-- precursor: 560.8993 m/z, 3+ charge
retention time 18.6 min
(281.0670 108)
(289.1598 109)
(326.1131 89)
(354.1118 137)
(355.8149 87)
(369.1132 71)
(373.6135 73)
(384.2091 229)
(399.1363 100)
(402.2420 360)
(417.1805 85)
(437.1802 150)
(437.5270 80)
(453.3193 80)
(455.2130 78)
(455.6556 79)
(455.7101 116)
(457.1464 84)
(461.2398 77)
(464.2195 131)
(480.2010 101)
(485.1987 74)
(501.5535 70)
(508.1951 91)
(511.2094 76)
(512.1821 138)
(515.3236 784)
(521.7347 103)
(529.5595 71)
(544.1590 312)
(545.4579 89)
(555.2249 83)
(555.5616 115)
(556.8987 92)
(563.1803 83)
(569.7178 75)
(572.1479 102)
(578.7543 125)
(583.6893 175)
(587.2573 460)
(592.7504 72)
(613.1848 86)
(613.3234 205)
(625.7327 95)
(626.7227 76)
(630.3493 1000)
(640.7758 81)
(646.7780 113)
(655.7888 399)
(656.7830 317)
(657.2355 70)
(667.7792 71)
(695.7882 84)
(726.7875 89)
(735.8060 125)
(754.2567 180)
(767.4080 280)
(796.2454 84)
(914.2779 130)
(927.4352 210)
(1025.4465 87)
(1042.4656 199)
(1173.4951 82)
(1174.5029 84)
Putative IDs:
#1 N[Ammonia-loss]LC[Carbamidomethyl]HMDC[Carbamidomethyl]HDLLNR (confidence 75%)
Ion assignments: 289.1598: y2; 354.1118: b3-NH3; 369.1132: b6-NH3²⁺; 384.2091: y6²⁺; 402.2420: y3; 437.5270: y10³⁺; 455.2130: y7-H2O²⁺; 455.7101: y7-NH3²⁺; 464.2195: y7²⁺; 480.2010: a4; 508.1951: b4; 515.3236: y4; 521.7347: y8²⁺; 544.1590: int. C[Carbamidomethyl]HMD; 555.2249: parent-NH3³⁺; 555.5616: parent-NH3³⁺ 13C; 583.6893: b9²⁺; 587.2573: y9²⁺; 613.3234: y5-NH3; 630.3493: y5; 646.7780: y10-H2O²⁺; 655.7888: y10²⁺; 726.7875: y11-H2O²⁺; 735.8060: y11²⁺; 754.2567: b6; 767.4080: y6; 914.2779: b7; 927.4352: y7; 1025.4465: y8-NH3; 1042.4656: y8; 1173.4951: y9; 1174.5029: y9 13C

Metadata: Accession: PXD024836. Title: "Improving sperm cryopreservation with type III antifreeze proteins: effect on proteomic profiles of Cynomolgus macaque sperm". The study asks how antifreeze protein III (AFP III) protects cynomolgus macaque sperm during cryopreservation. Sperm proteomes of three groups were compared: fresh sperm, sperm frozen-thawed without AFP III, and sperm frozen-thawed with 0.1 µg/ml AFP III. Experimental condition: organism: Macaca fascicularis; material: sperm. Protease for the digest: trypsin. Note that the instrument was timsTOF Pro.